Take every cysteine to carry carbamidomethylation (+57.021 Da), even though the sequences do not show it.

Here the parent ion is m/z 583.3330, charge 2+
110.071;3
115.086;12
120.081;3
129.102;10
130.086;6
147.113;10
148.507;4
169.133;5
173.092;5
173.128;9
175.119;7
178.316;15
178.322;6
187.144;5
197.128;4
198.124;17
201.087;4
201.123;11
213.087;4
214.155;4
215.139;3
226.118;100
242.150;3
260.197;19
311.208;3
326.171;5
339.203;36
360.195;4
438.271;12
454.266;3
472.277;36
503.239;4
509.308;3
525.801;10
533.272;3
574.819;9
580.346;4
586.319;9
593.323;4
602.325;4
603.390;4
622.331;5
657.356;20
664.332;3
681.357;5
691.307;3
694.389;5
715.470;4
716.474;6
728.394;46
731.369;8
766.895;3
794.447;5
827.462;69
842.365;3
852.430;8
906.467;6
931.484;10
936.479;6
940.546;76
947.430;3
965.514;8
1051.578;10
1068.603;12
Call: PQIVAANPDLK
Est. probability: 99%
Modifications: none; Calculated monoisotopic mass: 1164.6503 Da; Error: +1.0 ppm; Share of listed intensity explained: 73%; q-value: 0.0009; Neutral mass: 1164.651 Da; Peptide ends: one end was not made by the enzyme
Annotation:
110.071;3 <?>
115.086;12 <?>
120.081;3 <?>
129.102;10 <y1-H2O>
130.086;6 <y1-NH3>
147.113;10 <y1>
148.507;4 <?>
169.133;5 <?>
173.092;5 <?>
173.128;9 <?>
175.119;7 <?>
178.316;15 <?>
178.322;6 <?>
187.144;5 <?>
197.128;4 <?>
198.124;17 <a2>
201.087;4 <?>
201.123;11 <?>
213.087;4 <int PD>
214.155;4 <int QI-CO>
215.139;3 <?>
226.118;100 <b2>
242.150;3 <int QI>
260.197;19 <y2>
311.208;3 <a3>
326.171;5 <int PDL>
339.203;36 <b3>
360.195;4 <?>
438.271;12 <b4>
454.266;3 <y4-H2O>
472.277;36 <y4>
503.239;4 <?>
509.308;3 <b5>
525.801;10 <y10-H2O++>
533.272;3 <?>
574.819;9 <p-NH3++>
580.346;4 <b6>
586.319;9 <y5>
593.323;4 <?>
602.325;4 <?>
603.390;4 <?>
622.331;5 <?>
657.356;20 <y6>
664.332;3 <?>
681.357;5 <?>
691.307;3 <?>
694.389;5 <b7>
715.470;4 <?>
716.474;6 <?>
728.394;46 <y7>
731.369;8 <?>
766.895;3 <?>
794.447;5 <?>
827.462;69 <y8>
842.365;3 <?>
852.430;8 <?>
906.467;6 <b9>
931.484;10 <?>
936.479;6 <?>
940.546;76 <y9>
947.430;3 <?>
965.514;8 <?>
1051.578;10 <y10-NH3>
1068.603;12 <y10>

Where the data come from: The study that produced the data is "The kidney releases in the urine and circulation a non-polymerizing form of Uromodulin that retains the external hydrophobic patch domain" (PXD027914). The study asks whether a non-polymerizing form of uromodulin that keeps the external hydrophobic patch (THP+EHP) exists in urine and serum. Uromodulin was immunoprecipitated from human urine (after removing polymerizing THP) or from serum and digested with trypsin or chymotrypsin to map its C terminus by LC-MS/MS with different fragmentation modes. Recorded for this sample: organism: Homo sapiens; method: Orbitrap Fusion Lumos, trypsin digest, EThcD. Digested with trypsin. The technique used to fragment the peptides was HCD.